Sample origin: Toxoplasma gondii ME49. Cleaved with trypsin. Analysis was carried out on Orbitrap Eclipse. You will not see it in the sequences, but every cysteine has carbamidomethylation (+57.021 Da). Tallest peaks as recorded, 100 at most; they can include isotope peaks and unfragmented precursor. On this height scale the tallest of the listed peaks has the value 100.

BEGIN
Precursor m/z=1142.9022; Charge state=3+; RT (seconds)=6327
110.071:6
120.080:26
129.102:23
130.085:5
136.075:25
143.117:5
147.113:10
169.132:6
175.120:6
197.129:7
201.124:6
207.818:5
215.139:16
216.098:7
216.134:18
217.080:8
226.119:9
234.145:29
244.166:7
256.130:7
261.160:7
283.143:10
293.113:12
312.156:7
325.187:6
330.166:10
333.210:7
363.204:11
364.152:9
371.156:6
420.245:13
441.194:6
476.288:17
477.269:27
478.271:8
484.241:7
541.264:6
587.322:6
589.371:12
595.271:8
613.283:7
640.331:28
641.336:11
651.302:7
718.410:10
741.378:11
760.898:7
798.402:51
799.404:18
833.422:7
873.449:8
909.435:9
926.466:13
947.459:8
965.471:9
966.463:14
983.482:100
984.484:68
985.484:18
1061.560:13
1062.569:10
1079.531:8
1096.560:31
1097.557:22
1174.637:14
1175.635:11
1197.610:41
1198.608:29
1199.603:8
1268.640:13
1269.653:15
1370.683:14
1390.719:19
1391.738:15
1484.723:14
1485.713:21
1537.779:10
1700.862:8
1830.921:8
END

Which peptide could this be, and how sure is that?
SKFILENTGALTDFYEIDTATLGQGTYGSVSK
Reliability: high, 99%
Other candidates: n/a

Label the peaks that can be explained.
| m/z | ion |
|---|---|
| 120.080 | immonium F |
| 129.102 | y1-H2O |
| 130.085 | y1-NH3 |
| 136.075 | immonium Y |
| 147.113 | y1 |
| 197.129 | internal-LT-H2O |
| 215.139 | internal-LT |
| 216.098 | internal-NT |
| 216.134 | b2 |
| 217.080 | internal-TD |
| 234.145 | y2 |
| 261.160 | internal-FI |
| 293.113 | internal-YE |
| 312.156 | y6-NH3++ |
| 330.166 | internal-LTD |
| 333.210 | y3 |
| 363.204 | b3 |
| 364.152 | internal-TDF |
| 420.245 | y4 |
| 476.288 | b4 |
| 477.269 | y5 |
| 478.271 | y5 isotope |
| 589.371 | b5 |
| 640.331 | y6 |
| 641.336 | y6 isotope |
| 718.410 | b6 |
| 741.378 | y7 |
| 798.402 | y8 |
| 799.404 | y8 isotope |
| 909.435 | y9-NH3 |
| 926.466 | y9 |
| 965.471 | y10-H2O |
| 966.463 | y10-NH3 |
| 983.482 | y10 |
| 984.484 | y10 isotope |
| 985.484 | y10 2nd isotope |
| 1061.560 | b10 |
| 1062.569 | b10 isotope |
| 1079.531 | y11-NH3 |
| 1096.560 | y11 |
| 1097.557 | y11 isotope |
| 1174.637 | b11 |
| 1175.635 | b11 isotope |
| 1197.610 | y12 |
| 1198.608 | y12 isotope |
| 1199.603 | y12 2nd isotope |
| 1268.640 | y13 |
| 1269.653 | y13 isotope |
| 1390.719 | b13 |
| 1484.723 | y15 |
| 1537.779 | b14 |
| 1700.862 | b15 |

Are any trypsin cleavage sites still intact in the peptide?
Cleavage did not occur after K2; the total is 1.